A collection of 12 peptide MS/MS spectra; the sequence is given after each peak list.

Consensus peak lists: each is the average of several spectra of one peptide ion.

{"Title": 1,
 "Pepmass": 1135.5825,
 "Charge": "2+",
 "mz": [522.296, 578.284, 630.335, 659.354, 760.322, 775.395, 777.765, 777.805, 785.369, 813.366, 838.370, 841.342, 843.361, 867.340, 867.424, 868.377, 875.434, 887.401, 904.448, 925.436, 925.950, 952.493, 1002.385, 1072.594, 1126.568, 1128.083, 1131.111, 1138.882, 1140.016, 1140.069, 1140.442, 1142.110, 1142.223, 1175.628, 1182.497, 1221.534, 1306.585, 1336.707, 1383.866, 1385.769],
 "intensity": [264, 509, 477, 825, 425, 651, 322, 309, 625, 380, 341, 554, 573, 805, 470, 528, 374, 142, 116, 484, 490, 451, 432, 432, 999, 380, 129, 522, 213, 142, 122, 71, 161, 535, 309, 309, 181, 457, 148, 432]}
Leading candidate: AHVLTHDTGYHQLVSHWLR
Match confidence: strong, 90%
PTMs: none | Chemical formula: C103H152N32O27 | Theoretical neutral mass: 2269.1505 Da
Peak labels:
m/z 522.296: b5
m/z 659.354: b6
m/z 875.434: b8
m/z 1126.568: precursor-H2O^2
m/z 1175.628: y9

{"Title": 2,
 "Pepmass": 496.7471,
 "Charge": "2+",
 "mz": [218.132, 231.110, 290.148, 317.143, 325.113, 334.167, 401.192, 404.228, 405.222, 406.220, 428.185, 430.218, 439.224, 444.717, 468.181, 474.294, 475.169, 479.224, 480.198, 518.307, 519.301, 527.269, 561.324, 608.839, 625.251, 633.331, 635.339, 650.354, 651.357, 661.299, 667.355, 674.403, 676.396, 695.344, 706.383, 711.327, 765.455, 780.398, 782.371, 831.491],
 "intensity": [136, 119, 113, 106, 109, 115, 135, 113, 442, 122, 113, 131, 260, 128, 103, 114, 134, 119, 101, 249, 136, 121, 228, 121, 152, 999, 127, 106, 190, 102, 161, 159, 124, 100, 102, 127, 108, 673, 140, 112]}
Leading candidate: DPFDIMVR
Match confidence: very strong, 99%
PTMs: none | Chemical formula: C44H69N11O13S | Theoretical neutral mass: 991.4797 Da | Protein match: DNA-directed RNA polymerase subunit beta (rpoB, P16023)
Peak labels:
m/z 231.110: int. MV
m/z 405.222: y3
m/z 406.220: y3 isotope
m/z 430.218: y7-H2O^2
m/z 439.224: y7^2
m/z 475.169: b4
m/z 518.307: y4
m/z 519.301: y4 isotope
m/z 633.331: y5
m/z 780.398: y6

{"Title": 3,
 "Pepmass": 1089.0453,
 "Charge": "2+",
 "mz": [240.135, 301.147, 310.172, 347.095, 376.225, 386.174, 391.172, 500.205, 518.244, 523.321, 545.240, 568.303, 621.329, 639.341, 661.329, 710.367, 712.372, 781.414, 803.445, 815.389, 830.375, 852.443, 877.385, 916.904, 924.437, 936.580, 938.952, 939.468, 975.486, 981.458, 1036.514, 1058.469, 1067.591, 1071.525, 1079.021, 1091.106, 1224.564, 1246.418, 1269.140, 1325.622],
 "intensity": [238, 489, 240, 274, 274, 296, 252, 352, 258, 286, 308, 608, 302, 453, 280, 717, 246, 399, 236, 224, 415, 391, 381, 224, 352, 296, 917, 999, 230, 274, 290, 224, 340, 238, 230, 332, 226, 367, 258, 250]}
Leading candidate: ASAAPVAAAAATTAQSLEESFGR
Match confidence: strong, 90%
PTMs: none | Chemical formula: C92H149N27O34 | Theoretical neutral mass: 2176.0760 Da
Peak labels:
m/z 240.135: int. AAP
m/z 301.147: b4
m/z 568.303: b7
m/z 621.329: b8-H2O
m/z 639.341: b8
m/z 710.367: b9
m/z 781.414: b10
m/z 852.443: b11
m/z 924.437: y8
m/z 938.952: y19^2
m/z 939.468: y19^2 isotope
m/z 1036.514: b13-H2O
m/z 1224.564: y11
m/z 1325.622: y12

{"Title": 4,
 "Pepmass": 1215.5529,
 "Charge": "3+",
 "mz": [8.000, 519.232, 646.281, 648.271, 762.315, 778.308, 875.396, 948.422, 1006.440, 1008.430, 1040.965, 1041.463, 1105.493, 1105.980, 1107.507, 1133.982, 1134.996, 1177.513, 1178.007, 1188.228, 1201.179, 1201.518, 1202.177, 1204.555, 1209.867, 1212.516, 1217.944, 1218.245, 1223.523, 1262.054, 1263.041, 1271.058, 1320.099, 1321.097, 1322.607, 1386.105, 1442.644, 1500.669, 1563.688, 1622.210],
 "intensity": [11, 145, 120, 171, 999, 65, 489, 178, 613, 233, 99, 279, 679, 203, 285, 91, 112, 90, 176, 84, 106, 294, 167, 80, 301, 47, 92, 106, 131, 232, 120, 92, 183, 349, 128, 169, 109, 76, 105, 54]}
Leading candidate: AIMSNEEFDNLKEELMWEGSSVVMLNEDEQK
Match confidence: strong, 90%
PTMs: none | Chemical formula: C155H242N38O57S3 | Theoretical neutral mass: 3643.6368 Da
Peak labels:
m/z 519.232: y4
m/z 646.281: b6
m/z 648.271: y5
m/z 762.315: y6
m/z 875.396: y7
m/z 1006.440: y8
m/z 1040.965: b17^2
m/z 1105.493: y9
m/z 1133.982: b19^2
m/z 1177.513: b20^2
m/z 1178.007: b20^2 isotope
m/z 1204.555: y10
m/z 1209.867: precursor-NH3^3
m/z 1212.516: b21-NH3^2
m/z 1262.054: b22-NH3^2
m/z 1320.099: b23^2
m/z 1563.688: b27^2

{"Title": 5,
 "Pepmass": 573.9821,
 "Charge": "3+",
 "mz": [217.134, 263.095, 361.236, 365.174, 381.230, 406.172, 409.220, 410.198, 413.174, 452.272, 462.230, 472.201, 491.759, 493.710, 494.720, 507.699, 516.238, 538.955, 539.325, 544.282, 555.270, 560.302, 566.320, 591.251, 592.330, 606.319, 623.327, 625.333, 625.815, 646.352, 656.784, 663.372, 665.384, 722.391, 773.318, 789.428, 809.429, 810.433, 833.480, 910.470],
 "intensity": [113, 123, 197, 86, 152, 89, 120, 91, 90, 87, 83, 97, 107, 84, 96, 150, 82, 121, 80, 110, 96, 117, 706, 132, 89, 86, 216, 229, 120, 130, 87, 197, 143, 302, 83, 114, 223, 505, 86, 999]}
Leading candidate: APVALNPFTSVFDTLK
Match confidence: very strong, 99%
PTMs: none | Chemical formula: C81H126N18O23 | Theoretical neutral mass: 1718.9243 Da
Peak labels:
m/z 263.095: int. FD
m/z 361.236: y3
m/z 452.272: b5
m/z 566.320: b6
m/z 592.330: int. PVALNP
m/z 623.327: y5
m/z 625.815: y11-H2O^2
m/z 646.352: b7-NH3
m/z 663.372: b7
m/z 722.391: y6
m/z 809.429: y7
m/z 810.433: b8
m/z 910.470: y8

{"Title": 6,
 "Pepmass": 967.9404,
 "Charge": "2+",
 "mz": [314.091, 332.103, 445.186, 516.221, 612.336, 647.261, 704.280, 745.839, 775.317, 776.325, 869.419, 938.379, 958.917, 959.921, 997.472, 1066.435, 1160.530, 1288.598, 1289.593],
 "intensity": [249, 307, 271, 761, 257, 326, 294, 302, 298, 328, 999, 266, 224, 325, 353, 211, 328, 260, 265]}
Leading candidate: DSEIAMGAYQPC[+57.0215]HLNTK
Match confidence: very strong, 99%
PTMs: carbamidomethylation on C12 | Chemical formula: C81H127N23O28S2 | Theoretical neutral mass: 1933.8662 Da
Peak labels:
m/z 314.091: b3-H2O
m/z 332.103: b3
m/z 445.186: b4
m/z 516.221: b5
m/z 612.336: y5
m/z 647.261: b6
m/z 704.280: b7
m/z 745.839: y13^2
m/z 775.317: b8
m/z 869.419: y7
m/z 938.379: b9
m/z 958.917: precursor-H2O^2
m/z 997.472: y8
m/z 1066.435: b10
m/z 1160.530: y9
m/z 1288.598: y11
m/z 1289.593: y11 isotope

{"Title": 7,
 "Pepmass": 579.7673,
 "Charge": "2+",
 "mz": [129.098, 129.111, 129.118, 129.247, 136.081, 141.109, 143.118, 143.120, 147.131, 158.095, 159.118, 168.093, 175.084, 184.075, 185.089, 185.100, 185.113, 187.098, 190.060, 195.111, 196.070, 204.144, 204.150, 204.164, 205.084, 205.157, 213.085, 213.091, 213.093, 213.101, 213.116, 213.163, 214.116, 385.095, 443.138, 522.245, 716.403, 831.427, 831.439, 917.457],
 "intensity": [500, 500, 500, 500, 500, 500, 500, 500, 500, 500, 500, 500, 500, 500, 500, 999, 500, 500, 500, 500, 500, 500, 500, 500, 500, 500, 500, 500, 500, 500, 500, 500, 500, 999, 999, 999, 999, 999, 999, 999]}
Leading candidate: DPDDGIDNIGK
Match confidence: strong, 90%
PTMs: none | Chemical formula: C47H75N13O21 | Theoretical neutral mass: 1157.5200 Da
Peak labels:
m/z 129.098: y1-H2O
m/z 185.089: a2
m/z 213.085: b2
m/z 443.138: b4
m/z 522.245: y10^2
m/z 716.403: y7
m/z 831.427: y8

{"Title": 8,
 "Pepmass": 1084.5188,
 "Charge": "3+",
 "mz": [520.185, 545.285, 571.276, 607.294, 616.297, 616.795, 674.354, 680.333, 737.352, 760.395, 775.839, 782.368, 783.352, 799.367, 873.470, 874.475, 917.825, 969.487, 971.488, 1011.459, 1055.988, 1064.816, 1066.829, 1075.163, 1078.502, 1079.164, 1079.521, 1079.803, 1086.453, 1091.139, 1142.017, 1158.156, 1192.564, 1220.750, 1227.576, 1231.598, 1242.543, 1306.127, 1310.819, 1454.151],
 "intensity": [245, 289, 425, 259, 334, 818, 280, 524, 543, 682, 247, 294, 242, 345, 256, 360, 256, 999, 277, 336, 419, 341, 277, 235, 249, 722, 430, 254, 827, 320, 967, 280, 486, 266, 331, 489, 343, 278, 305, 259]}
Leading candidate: ANTAVNEVAVATQQSMYNQPC[+57.0215]TLSQIQER
Match confidence: strong, 90%
PTMs: carbamidomethylation on C21 | Chemical formula: C134H219N41O49S2 | Theoretical neutral mass: 3250.5347 Da
Peak labels:
m/z 571.276: b6
m/z 607.294: y10-H2O^2
m/z 616.297: y10^2
m/z 680.333: y11^2
m/z 737.352: y12^2
m/z 760.395: y6
m/z 782.368: b8-NH3
m/z 873.470: y7
m/z 969.487: b10
m/z 1055.988: y17^2
m/z 1078.502: precursor-H2O^3
m/z 1142.017: y19^2
m/z 1231.598: y10

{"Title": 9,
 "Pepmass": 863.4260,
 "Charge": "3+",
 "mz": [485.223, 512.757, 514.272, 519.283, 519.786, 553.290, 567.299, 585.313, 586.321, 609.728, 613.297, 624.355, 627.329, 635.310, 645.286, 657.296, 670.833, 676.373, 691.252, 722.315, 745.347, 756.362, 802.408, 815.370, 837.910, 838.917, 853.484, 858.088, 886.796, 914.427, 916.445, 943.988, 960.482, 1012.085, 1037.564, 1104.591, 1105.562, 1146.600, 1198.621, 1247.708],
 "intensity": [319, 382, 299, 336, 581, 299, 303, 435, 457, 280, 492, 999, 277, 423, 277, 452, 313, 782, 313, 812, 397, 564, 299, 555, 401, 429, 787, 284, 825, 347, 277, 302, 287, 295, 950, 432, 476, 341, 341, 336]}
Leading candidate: DIQQQMAVPAWDTPMSLPGYIAR
Match confidence: strong, 90%
PTMs: none | Chemical formula: C115H178N30O34S2 | Theoretical neutral mass: 2587.2563 Da | Protein match: Acetolactate synthase 2, chloroplastic (ALS2, Q41769)
Peak labels:
m/z 485.223: b4
m/z 613.297: b5
m/z 676.373: y6
m/z 745.347: y13-NH3^2
m/z 815.370: b7
m/z 837.910: y15^2
m/z 914.427: b8
m/z 1104.591: y10

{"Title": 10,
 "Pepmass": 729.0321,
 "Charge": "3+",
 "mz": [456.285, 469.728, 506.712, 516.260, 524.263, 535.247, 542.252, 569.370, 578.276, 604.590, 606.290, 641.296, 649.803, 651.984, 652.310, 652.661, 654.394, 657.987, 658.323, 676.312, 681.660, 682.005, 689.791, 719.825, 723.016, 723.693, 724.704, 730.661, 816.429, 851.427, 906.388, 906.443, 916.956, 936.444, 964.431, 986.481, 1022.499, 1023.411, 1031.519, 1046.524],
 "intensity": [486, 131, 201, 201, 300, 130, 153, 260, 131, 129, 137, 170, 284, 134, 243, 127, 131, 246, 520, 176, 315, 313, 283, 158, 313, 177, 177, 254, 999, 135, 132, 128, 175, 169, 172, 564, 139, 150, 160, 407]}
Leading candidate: AAAPEGRPDAFAGSASC[+57.0215]LPLAR
Match confidence: strong, 90%
PTMs: carbamidomethylation on C17 | Chemical formula: C93H149N29O30S | Theoretical neutral mass: 2184.0746 Da
Peak labels:
m/z 456.285: y4
m/z 516.260: y10^2
m/z 542.252: b11^2
m/z 569.370: y5
m/z 606.290: b13^2
m/z 641.296: b14-NH3^2
m/z 649.803: b14^2
m/z 652.310: y13-NH3^2
m/z 657.987: y19^3
m/z 658.323: y19^3 isotope
m/z 676.312: b15-H2O^2
m/z 681.660: y20^3
m/z 682.005: y20^3 isotope
m/z 719.825: b16-H2O^2
m/z 723.016: precursor-H2O^3
m/z 816.429: y7
m/z 936.444: b10
m/z 986.481: y19^2
m/z 1031.519: y10

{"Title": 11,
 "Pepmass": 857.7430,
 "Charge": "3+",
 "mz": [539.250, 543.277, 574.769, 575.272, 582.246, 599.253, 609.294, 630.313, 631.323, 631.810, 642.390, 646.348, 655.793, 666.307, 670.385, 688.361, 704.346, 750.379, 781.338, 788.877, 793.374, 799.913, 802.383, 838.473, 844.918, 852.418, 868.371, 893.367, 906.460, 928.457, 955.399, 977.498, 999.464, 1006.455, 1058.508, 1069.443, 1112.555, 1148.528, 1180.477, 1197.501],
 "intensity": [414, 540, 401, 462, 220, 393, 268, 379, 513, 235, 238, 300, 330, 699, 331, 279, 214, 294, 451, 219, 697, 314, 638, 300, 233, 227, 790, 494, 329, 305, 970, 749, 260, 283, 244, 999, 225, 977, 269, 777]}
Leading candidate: AIGDMQNYIAALLQNSSDGGNYQK
Match confidence: strong, 90%
PTMs: none | Chemical formula: C109H171N31O39S | Theoretical neutral mass: 2570.2071 Da
Peak labels:
m/z 599.253: y11^2
m/z 609.294: y5
m/z 655.793: y12^2
m/z 666.307: y6
m/z 781.338: y7
m/z 868.371: y8
m/z 893.367: b8
m/z 955.399: y9
m/z 1006.455: b9
m/z 1069.443: y10
m/z 1148.528: b11
m/z 1180.477: y11-NH3
m/z 1197.501: y11

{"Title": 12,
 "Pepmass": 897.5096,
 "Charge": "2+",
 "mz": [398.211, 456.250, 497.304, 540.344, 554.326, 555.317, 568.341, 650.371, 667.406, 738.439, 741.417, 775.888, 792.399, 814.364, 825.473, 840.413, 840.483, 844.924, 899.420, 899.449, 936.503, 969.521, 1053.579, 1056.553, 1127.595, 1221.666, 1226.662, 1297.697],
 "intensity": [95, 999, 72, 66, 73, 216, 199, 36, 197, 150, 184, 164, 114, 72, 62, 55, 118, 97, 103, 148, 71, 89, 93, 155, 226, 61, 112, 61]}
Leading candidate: ALIAQAVASEVSVVPPSR
Match confidence: very strong, 99%
PTMs: none | Chemical formula: C79H136N22O25 | Theoretical neutral mass: 1793.0047 Da
Peak labels:
m/z 456.250: y4
m/z 497.304: b5
m/z 540.344: a6
m/z 555.317: y5
m/z 568.341: b6
m/z 667.406: b7
m/z 738.439: b8
m/z 741.417: y7
m/z 825.473: b9
m/z 840.483: y8
m/z 936.503: b10-H2O
m/z 969.521: y9
m/z 1053.579: b11
m/z 1056.553: y10
m/z 1127.595: y11
m/z 1221.666: b13-H2O
m/z 1226.662: y12
m/z 1297.697: y13

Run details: The sample is from Zea mays. These are CID spectra.